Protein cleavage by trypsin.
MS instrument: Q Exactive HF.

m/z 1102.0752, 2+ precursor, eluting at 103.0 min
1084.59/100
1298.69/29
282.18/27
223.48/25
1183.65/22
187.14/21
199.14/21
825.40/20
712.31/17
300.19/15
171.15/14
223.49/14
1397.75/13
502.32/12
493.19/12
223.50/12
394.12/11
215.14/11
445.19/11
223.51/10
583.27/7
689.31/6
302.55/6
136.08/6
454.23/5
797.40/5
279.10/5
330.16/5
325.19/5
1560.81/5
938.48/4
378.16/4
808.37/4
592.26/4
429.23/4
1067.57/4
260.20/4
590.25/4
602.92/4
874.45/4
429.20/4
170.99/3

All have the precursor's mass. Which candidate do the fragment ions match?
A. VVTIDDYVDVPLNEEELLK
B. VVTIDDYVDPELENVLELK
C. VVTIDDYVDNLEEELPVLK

Option A.

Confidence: confident, 99%
What each peak is: 1084.59: y9+, 1298.69: y11+, 282.18: b3-H2O+, 1183.65: y10+, 187.14: int. TI-CO, 199.14: b2+, 712.31: int. PLNEEE, 300.19: b3+, 171.15: a2+, 1397.75: y12+, 502.32: y4+, 493.19: int. DDYV, 394.12: int. DDY, 215.14: int. TI, 445.19: int. TIDD, 583.27: int. PLNEE, 136.08: immonium Y, 454.23: int. PLNE, 279.10: int. DY, 330.16: int. TID, 325.19: int. PLN, 1560.81: y13+, 378.16: int. DYV, 429.23: int. VTID, 1067.57: y9-NH3+, 260.20: y2+, 874.45: y7+